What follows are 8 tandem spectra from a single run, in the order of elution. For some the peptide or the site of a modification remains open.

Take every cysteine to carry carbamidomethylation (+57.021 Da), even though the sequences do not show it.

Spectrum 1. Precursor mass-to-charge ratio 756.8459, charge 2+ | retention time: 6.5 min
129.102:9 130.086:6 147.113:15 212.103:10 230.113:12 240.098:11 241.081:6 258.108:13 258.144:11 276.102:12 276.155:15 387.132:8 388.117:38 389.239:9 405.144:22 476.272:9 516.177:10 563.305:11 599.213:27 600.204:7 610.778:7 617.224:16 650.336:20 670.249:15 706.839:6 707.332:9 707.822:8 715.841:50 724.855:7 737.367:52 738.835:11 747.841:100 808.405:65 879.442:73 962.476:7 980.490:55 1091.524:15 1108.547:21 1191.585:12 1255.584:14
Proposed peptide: QM(+15.99)EADPM(+15.99)FRVEK, 65%; or something unlisted, 35%
Annotation: 147.113 y1; 276.155 y2; 1108.547 y9; 276.102 b2; 405.144 b3; 129.102 y1-H2O; 130.086 y1-NH3; 258.144 y2-H2O; 808.405 y6-NH3; 1091.524 y9-NH3; 212.103 b2-CH4SO; 387.132 b3-H2O; 388.117 b3-NH3; 670.249 b6-H2O; 747.841 precursor-H2O^2

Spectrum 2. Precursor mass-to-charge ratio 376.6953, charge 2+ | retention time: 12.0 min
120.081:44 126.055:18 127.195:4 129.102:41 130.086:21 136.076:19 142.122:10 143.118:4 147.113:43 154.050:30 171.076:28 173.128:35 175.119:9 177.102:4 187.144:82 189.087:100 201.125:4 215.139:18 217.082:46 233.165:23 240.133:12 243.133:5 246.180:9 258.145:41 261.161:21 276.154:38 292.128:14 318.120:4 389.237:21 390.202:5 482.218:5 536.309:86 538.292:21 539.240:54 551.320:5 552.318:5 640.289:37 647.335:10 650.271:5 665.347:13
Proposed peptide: SEFLVAS, 75%; or something unlisted, 25%
Annotation: 276.154 y3; 389.237 y4; 536.309 y5; 665.347 y6; 217.082 b2; 647.335 b6; 258.145 y3-H2O; 189.087 a2; 233.165 internal FL-CO; 261.161 internal FL; 390.202 internal EFL; 120.081 immonium F

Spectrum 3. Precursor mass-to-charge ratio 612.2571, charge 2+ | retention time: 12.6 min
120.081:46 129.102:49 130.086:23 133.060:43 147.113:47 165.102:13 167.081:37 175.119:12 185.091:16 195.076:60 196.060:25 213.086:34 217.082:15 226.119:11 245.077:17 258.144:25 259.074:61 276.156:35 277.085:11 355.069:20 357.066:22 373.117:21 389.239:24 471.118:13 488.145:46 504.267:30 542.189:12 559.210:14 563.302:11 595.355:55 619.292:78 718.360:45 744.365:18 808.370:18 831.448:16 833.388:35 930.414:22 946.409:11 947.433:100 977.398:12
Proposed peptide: EM(+15.99)NDVDDIEK, 99%
Annotation: 147.113 y1; 276.156 y2; 389.239 y3; 504.267 y4; 619.292 y5; 718.360 y6; 833.388 y7; 947.433 y8; 277.085 b2; 129.102 y1-H2O; 130.086 y1-NH3; 258.144 y2-H2O; 213.086 b2-CH4SO; 259.074 b2-H2O; 373.117 b3-H2O; 488.145 b4-H2O

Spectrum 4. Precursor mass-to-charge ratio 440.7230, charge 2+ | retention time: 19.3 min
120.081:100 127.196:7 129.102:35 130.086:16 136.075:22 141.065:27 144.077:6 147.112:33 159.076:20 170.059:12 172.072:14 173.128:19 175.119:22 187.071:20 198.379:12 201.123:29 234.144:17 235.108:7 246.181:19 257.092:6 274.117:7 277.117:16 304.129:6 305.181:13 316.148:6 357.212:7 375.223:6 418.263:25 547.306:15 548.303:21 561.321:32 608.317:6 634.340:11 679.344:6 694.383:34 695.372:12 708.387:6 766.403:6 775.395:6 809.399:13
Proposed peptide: ADFEIASK, 98%
Annotation: 147.112 y1; 234.144 y2; 305.181 y3; 418.263 y4; 547.306 y5; 809.399 y7; 187.071 b2; 129.102 y1-H2O; 130.086 y1-NH3; 201.123 y4-NH3^2; 159.076 a2; 277.117 internal FE; 120.081 immonium F

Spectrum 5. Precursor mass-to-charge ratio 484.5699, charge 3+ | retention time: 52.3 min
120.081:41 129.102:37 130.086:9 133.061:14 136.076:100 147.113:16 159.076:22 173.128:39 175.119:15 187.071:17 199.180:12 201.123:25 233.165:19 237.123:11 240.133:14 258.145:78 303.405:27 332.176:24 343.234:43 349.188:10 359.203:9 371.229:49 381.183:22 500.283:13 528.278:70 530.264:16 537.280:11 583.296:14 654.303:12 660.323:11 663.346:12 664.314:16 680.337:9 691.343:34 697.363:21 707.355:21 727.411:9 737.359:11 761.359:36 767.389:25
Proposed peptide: QLGTQYTDSDPVK, 70%; or something unlisted, 30%
Annotation: 147.113 y1; 343.234 y3; 660.323 y6; 381.183 y7^2; 528.278 b5; 691.343 b6; 129.102 y1-H2O; 130.086 y1-NH3; 500.283 a5; 663.346 a6; 136.076 immonium Y

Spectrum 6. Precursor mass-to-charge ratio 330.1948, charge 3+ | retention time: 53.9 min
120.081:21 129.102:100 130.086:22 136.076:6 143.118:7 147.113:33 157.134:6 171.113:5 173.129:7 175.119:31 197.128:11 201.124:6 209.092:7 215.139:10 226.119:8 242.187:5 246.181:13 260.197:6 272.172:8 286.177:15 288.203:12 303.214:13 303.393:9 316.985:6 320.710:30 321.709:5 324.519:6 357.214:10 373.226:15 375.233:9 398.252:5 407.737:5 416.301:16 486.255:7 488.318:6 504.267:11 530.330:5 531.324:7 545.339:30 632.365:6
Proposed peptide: KDLEKEVK, 90%
Annotation: 147.113 y1; 246.181 y2; 632.365 y5; 373.226 y6^2; 357.214 b3; 486.255 b4; 129.102 y1-H2O; 130.086 y1-NH3; 226.119 b2-H2O; 324.519 precursor-NH3^3

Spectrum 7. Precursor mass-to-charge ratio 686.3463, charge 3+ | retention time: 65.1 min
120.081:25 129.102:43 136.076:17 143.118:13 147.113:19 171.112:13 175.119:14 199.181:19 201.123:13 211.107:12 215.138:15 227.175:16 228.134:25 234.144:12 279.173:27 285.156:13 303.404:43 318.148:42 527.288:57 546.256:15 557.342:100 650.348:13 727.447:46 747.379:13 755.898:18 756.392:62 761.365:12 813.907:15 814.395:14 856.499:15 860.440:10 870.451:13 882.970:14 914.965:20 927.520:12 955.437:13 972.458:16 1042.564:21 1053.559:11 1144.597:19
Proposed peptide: NTTTQNPAKKLDQAM(+15.99)HSR, 40%; or something unlisted, 60%
Annotation: 175.119 y1; 546.256 b5; 756.392 b14^2; 955.437 y8-H2O; 747.379 b14-H2O^2

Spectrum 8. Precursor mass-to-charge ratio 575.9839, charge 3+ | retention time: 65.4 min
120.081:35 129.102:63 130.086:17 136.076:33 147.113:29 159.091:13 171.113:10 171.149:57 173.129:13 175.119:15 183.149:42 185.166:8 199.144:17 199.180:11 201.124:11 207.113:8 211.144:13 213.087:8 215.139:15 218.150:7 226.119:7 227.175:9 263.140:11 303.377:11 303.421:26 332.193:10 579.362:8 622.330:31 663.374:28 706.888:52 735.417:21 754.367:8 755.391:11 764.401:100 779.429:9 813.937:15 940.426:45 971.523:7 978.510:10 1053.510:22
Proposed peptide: VVDSPTRPVCGILGGAK, 99%
Annotation: 147.113 y1; 218.150 y2; 332.193 y4; 663.374 y13^2; 706.888 y14^2; 764.401 y15^2; 813.937 y16^2; 199.144 b2; 129.102 y1-H2O; 130.086 y1-NH3; 201.124 y2-NH3; 171.149 a2; 171.113 internal GI; 199.180 internal IL-CO; 227.175 internal IL

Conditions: The protease used was trypsin. These are HCD spectra.